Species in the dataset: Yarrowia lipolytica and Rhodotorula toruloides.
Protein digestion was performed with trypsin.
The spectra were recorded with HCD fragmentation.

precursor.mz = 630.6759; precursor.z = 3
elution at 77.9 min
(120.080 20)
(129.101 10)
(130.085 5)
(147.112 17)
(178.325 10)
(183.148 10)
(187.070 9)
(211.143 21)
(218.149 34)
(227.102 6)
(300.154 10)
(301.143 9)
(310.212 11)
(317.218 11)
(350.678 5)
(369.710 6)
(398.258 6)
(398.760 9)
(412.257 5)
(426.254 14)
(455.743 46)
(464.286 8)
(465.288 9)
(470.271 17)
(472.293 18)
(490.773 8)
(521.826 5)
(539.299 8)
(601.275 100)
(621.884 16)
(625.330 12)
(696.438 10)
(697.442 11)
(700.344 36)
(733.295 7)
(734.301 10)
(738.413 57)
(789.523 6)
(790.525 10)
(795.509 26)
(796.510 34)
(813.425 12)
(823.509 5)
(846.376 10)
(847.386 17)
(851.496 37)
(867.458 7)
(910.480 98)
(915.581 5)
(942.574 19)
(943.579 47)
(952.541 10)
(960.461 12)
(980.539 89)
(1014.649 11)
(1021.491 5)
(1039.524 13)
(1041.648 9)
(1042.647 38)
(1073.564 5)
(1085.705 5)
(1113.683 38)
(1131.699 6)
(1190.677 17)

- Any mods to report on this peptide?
  Yes, N-ethylmaleimide on C14.

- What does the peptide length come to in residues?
  A total of 15 residues.

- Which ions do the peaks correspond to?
  y_4 = 601.275 | y_4^2 = 301.143 | y_5 +V = 700.344 | y_5^2 = 350.678 | y_6 +L = 813.425 | y_7 +P = 910.480 | y_7^2 = 455.743 | y_8 +E = 1039.524 | b_5 = 625.330 | b_6 +L = 738.413 | b_6^2 = 369.710 | b_7 +L = 851.496 | b_7^2 = 426.254 | b_8 +E = 980.539 | b_8^2 = 490.773 | b_9^2 +P = 539.299 | b_10 +L = 1190.677 | a_8 = 952.541 | internal PL-CO = 183.148 | internal PL = 211.143 | internal EP = 227.102 | internal PLV = 310.212

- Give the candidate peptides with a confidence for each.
  - IREPELLEPLVPTC[Nethylmaleimide]R - 0.99

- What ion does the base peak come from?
  The m/z 601.275 peak is y_4, meaning the last 4 residues (PTCR), charge 1+.